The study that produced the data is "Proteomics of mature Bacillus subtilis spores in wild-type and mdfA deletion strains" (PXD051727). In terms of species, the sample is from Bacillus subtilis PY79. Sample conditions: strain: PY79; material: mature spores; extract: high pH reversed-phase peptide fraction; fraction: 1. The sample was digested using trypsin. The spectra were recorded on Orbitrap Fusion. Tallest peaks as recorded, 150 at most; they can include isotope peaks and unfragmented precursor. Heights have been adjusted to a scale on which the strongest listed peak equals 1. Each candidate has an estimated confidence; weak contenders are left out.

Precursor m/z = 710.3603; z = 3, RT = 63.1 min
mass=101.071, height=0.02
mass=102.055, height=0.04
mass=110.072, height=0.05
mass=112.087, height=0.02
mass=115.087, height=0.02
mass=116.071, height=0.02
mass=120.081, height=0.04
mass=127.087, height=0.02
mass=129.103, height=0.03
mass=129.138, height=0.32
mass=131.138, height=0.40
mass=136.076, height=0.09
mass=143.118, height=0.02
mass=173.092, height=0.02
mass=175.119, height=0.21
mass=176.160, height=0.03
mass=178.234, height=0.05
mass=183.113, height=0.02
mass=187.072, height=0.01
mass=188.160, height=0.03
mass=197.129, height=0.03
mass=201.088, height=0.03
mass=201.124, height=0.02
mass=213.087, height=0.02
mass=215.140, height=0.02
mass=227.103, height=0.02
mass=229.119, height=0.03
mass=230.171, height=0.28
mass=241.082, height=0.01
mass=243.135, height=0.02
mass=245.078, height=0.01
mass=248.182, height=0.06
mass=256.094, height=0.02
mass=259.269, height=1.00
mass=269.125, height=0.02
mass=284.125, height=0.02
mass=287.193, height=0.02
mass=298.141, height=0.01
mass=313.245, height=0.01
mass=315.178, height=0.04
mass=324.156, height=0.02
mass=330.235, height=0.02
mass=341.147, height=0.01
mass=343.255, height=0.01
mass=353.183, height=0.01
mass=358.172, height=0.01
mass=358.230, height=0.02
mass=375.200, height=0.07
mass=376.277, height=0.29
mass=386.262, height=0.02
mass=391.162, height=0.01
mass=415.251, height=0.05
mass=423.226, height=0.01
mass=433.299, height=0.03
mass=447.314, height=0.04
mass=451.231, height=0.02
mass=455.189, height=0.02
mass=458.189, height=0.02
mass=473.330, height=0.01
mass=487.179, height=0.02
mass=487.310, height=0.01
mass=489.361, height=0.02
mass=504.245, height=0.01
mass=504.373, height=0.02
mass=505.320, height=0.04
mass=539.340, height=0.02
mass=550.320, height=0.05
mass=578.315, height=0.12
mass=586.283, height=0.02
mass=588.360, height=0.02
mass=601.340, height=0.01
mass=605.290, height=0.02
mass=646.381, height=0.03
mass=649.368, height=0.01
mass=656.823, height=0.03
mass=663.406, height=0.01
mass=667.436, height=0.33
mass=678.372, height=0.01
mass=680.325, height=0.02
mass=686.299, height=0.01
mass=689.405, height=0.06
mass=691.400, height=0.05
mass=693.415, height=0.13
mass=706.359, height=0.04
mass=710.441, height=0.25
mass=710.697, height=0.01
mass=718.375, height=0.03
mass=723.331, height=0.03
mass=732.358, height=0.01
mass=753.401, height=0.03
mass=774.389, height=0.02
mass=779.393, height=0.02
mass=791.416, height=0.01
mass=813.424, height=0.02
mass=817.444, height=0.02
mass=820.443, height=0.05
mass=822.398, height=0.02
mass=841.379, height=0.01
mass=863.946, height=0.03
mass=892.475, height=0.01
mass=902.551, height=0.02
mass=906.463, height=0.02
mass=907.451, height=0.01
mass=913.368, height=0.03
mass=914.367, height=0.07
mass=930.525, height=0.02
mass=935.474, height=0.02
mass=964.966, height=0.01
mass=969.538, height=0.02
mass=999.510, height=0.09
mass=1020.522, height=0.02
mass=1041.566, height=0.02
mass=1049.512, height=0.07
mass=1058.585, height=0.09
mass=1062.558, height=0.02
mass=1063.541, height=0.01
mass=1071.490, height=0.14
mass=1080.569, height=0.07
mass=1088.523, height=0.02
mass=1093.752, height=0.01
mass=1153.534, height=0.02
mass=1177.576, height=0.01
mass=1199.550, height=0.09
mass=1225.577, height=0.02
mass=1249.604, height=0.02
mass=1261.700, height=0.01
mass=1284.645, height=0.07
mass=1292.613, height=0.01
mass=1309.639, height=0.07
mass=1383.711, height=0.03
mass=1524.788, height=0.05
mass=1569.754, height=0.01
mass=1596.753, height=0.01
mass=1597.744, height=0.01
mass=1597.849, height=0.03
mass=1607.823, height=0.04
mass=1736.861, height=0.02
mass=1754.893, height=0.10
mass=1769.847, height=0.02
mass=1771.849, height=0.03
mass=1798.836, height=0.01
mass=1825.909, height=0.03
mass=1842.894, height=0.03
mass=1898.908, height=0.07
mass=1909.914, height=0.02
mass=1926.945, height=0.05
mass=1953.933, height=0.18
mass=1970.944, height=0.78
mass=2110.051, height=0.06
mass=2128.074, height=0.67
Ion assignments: [(175.119, "y1 +R"), (375.200, "y3 +AE"), (504.245, "y4 +E"), (605.290, "y5 +T"), (718.375, "y6 +L"), (817.444, "y7 +V"), (930.525, "y8 +L"), (1058.585, "y9 +Q"), (1309.639, "y11 +ND[+21.9819]"), (1771.849, "y15"), (1842.894, "y16 +A"), (287.193, "b1 +[+229.1629]-G"), (358.230, "b2 +A"), (415.251, "b3 +G"), (578.315, "b4 +Y"), (691.400, "b5 +I"), (820.443, "b6 +E"), (1071.490, "b8 +ND[+21.9819]"), (1199.550, "b9 +Q"), (1524.788, "b12 +LVL"), (1754.893, "b14 +TE"), (1825.909, "b15 +A"), (358.172, "y3-NH3"), (1041.566, "y9-NH3"), (1177.576, "y10-H2O"), (1292.613, "y11-NH3"), (1607.823, "b13-H2O"), (1736.861, "b14-H2O"), (330.235, "a2"), (550.320, "a4"), (663.406, "a5"), (101.071, "Imm-Q"), (102.055, "Imm-E"), (112.087, "Imm-R-NH3"), (136.076, "Imm-Y"), (230.171, "tag ion"), (129.138, "reporter ion"), (131.138, "reporter ion")]
Best candidate: [+229.1629]-GAGYIENDQLVLTEAER plus a sodium ion in place of a proton (+21.982 Da), site not determined (confidence 0.90)
From protein: Small, acid-soluble spore protein O (sspO, P71031); Protein positions: 22-38; Taxon: Bacillus subtilis; Measured neutral mass: 2128.059 Da